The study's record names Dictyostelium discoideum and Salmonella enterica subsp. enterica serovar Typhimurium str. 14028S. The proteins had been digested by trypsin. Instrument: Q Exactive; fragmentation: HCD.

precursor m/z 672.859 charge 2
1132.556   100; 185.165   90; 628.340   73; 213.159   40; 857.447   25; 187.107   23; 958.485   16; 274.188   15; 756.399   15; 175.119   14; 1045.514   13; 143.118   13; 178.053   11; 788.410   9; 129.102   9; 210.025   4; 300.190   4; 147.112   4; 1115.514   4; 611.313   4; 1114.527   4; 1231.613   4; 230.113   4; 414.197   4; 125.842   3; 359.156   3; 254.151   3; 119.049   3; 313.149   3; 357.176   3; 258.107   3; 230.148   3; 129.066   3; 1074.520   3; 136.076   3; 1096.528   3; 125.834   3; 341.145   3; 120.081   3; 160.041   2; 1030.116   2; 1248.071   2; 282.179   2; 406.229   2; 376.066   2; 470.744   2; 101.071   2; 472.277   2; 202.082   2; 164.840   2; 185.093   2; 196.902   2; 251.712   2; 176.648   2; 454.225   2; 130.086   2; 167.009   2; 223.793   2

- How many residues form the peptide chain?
  Its length is 12 residues.

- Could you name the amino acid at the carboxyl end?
  Arginine, i.e. R.

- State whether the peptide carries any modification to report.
  Negative.

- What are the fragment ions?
  y_1 +R at 175.12; y_2 +V at 274.19; y_5 +PQE at 628.34; y_6 +Q at 756.40; y_7 +T at 857.45; y_8 +T at 958.49; y_9 +S at 1045.51; y_10 +S at 1132.56; y_11 +V at 1231.61; b_2 +IV at 213.16; b_3 +S at 300.19; y_5-17 at 611.31; y_8-18^2 at 470.74; b_3-18 at 282.18; a_2 at 185.17; int VS at 187.11; int TQ at 230.11; int QE at 258.11; int QEV at 357.18; Q immonium at 101.07

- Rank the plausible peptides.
  * IVSSTTQPQEVR 99%

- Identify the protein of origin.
  SH3 domain-containing protein (docD, Q54PB7, Dictyostelium discoideum), residues 167 to 178.

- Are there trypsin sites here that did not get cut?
  No missed cleavages.

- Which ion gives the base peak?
  That peak, m/z 1132.556, is y_10: the last 10 residues (SSTTQPQEVR), charge 1+.

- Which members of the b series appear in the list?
  b2 and b3.